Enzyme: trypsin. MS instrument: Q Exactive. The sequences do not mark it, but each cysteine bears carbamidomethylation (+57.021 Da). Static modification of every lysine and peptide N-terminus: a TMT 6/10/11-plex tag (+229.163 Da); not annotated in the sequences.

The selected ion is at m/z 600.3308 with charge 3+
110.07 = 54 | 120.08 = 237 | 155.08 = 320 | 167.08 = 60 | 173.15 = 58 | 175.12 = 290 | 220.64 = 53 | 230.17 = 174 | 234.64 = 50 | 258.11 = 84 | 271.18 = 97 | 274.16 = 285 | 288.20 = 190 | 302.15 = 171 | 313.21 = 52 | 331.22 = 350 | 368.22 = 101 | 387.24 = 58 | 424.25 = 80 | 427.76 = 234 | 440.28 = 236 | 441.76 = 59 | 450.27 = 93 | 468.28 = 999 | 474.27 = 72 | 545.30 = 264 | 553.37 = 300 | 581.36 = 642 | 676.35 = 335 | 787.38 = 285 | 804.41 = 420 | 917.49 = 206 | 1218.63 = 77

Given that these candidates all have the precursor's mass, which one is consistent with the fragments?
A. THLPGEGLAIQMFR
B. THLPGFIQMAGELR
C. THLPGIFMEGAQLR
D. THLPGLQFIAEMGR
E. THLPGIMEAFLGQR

The answer is B. Matched b and y fragment ions: 7 for A, 14 for B, 9 for C, 8 for D and 7 for E.

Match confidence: 0.99
Ion assignments: 110.07 is imm(H), 120.08 is imm(F), 155.08 is internal PG, 175.12 is y1+, 230.17 is tag ion, 234.64 is b2++, 258.11 is internal AGE, 271.18 is y2-NH3+, 288.20 is y2+, 302.15 is internal PGF, 331.22 is b1+, 368.22 is b5++, 440.28 is a2+, 441.76 is b6++, 450.27 is b2-H2O+, 468.28 is b2+, 474.27 is y4+, 545.30 is y5+, 553.37 is a3+, 581.36 is b3+, 676.35 is y6+, 787.38 is y7-NH3+, 804.41 is y7+, 917.49 is y8+, 1218.63 is y11+